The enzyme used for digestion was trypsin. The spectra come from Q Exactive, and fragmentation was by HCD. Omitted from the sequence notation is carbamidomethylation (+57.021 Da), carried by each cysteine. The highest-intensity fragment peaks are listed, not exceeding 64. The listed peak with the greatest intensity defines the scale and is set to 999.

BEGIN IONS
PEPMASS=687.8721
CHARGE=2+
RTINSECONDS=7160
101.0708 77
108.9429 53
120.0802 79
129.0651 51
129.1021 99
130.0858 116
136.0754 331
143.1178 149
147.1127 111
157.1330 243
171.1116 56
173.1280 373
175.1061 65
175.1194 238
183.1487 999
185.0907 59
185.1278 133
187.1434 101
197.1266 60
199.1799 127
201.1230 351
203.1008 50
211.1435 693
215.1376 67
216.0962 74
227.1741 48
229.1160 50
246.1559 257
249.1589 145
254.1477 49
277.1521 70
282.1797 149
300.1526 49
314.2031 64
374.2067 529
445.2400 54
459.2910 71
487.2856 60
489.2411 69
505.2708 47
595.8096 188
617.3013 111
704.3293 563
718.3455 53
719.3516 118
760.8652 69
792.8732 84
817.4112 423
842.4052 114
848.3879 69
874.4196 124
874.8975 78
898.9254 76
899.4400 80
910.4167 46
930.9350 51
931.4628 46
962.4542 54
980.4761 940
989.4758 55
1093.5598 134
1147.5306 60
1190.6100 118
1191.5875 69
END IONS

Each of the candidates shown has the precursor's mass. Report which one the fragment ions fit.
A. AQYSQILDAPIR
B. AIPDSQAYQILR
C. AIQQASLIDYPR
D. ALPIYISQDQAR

D fits best.

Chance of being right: 99%
Peak annotations: 101.07 (imm. Q), 136.08 (imm. Y), 157.13 (a2), 175.12 (y1), 185.13 (b2), 246.16 (y2), 282.18 (b3), 374.21 (int PIY), 489.24 (y4), 595.81 (y10++), 617.30 (y5), 704.33 (y6), 817.41 (y7), 962.45 (y8-H2O), 980.48 (y8), 1093.56 (y9), 1190.61 (y10)